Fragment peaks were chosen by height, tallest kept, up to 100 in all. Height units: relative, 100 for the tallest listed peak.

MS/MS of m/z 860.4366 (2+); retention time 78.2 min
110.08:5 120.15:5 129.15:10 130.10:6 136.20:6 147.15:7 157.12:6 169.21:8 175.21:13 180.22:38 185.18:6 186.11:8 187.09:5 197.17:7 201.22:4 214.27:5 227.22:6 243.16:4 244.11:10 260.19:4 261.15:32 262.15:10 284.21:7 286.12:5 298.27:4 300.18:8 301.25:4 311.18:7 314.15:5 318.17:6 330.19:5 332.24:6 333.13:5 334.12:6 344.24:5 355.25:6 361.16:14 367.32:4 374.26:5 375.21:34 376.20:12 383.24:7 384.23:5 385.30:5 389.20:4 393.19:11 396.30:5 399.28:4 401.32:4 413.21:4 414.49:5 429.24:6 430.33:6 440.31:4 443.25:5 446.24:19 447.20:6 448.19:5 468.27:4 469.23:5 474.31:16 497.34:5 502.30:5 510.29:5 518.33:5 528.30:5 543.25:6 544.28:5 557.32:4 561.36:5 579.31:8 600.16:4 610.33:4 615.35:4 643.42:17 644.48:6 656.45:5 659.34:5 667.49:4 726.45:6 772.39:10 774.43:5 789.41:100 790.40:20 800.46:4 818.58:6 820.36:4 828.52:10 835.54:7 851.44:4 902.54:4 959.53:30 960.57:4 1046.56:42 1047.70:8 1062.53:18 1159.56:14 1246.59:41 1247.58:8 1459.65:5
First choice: IM(ox)NVSLSGIPLGEW(diox)R
How sure: 85%
PTMs: oxidation on M2 and dioxidation on W14 | Theoretical neutral mass: 1718.8662 Da | Precursor error: -4.4 ppm | Intensity explained: 48% | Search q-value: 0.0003 | Observed mass: 1718.859 Da
Matched peaks:
157.12  y1-H2O
175.21  y1
243.16  b2-H2O
244.11  b2-NH3
261.15  b2
375.21  b3
393.19  y2
446.24  a4
474.31  b4
543.25  b5-H2O
579.31  y4
656.45  b6-H2O
772.39  y6-NH3
789.41  y6
790.40  y6 isotope
800.46  b8-H2O
818.58  b8
902.54  y7
959.53  y8
960.57  y8 isotope
1046.56  y9
1047.70  y9 isotope
1159.56  y10
1246.59  y11
1247.58  y11 isotope

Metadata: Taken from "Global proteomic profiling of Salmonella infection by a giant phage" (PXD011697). Sample conditions: organism: Salmonella enterica serovar Typhimurium; material: cells; medium: M9CA medium with glucose. Cleavage enzyme: trypsin. Tandem mass spectra were obtained on Orbitrap Fusion Lumos. Fragment masses are of low resolution, good to about 0.5 m/z.